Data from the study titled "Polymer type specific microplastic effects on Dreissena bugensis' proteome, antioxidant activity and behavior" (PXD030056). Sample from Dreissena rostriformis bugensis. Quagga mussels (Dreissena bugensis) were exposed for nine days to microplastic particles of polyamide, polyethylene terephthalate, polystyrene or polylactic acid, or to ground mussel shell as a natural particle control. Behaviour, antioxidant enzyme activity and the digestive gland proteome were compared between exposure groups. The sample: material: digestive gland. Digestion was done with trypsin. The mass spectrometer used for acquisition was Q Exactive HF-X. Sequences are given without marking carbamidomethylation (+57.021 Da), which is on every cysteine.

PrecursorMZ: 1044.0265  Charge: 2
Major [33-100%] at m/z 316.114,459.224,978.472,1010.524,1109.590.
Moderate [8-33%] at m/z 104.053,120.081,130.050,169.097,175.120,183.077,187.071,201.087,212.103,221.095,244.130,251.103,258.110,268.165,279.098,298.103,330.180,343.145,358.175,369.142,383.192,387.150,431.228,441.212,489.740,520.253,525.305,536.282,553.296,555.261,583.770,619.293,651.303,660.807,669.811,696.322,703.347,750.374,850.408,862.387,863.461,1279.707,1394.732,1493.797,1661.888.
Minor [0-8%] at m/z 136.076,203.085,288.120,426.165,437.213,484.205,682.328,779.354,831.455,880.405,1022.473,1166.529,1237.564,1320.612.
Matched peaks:
  175.12 y1
  437.21 y3
  536.28 y4
  651.30 y5
  750.37 y6
  863.46 y7
  1010.52 y8
  1109.59 y9
  1279.71 y11
  1394.73 y12
  1493.80 y13
  1661.89 y15
  831.46 y15 2+
  279.10 b2
  426.17 b3
  251.10 a2
  268.17 internal PAV
  383.19 internal PAVD
  553.30 internal PAVDGI
  120.08 F immonium
  136.08 Y immonium
Putative peptide: DYFPAVDGIVFLVDVFDR, 99%
Precursor error: -1.3 ppm | Bond coverage: 13 of 17 | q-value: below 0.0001 | Source protein: small monomeric GTPase (DPMN_032545, A0A9D4M4X2) | Residues: 83-100 | Order taken from the database: D1-Y2, P4-A5, G8-I9, F16-D17